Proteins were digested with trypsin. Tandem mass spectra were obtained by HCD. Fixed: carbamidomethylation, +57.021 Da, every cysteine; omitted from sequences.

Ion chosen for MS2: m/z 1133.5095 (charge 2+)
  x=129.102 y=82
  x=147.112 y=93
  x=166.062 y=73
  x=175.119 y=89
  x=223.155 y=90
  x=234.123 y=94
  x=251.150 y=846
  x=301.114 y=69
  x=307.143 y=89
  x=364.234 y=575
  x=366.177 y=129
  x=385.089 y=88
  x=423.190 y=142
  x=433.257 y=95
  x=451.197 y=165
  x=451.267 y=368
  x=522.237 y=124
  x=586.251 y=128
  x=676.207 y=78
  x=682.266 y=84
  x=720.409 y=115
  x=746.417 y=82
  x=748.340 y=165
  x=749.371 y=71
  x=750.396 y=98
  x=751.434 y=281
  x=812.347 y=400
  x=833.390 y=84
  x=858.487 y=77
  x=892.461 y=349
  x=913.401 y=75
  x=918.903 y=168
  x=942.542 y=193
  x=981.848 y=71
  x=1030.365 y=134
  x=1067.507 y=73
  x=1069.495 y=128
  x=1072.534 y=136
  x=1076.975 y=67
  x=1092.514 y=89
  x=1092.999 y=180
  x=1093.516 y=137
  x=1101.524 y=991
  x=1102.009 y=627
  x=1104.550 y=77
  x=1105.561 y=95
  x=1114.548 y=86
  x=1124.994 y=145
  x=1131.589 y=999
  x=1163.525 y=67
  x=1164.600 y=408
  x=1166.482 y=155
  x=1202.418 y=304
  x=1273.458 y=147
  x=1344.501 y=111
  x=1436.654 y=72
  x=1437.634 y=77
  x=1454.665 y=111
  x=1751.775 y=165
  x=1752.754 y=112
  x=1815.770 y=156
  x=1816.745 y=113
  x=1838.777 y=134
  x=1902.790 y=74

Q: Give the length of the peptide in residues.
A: The peptide is 19 residues long.

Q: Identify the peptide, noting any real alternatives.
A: LHISPSNM(+15.99)TNQNTPEYM(+15.99)EK
ID confidence: 0.99
Also possible: none

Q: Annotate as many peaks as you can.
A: 251.15 [b2+], 364.23 [b3+], 812.35 [y6+], 451.27 [b4+], 1815.77 [y15+], 1124.99 [precursor-NH3++], 423.19 [y3+], 1093.52 [b10-H2O+], 1838.78 [y16-CH4SO+], 586.25 [y4+], 1454.67 [b13+], 433.26 [b4-H2O+], 147.11 [y1+], 223.16 [a2+], 129.10 [y1-H2O+], 1437.63 [b13-NH3+], 913.40 [y7+], 1902.79 [y16+], 1436.65 [b13-H2O+], 1076.98 [y18++]

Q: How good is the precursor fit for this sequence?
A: The calculated m/z is 1133.5094, so the error is +0.1 ppm.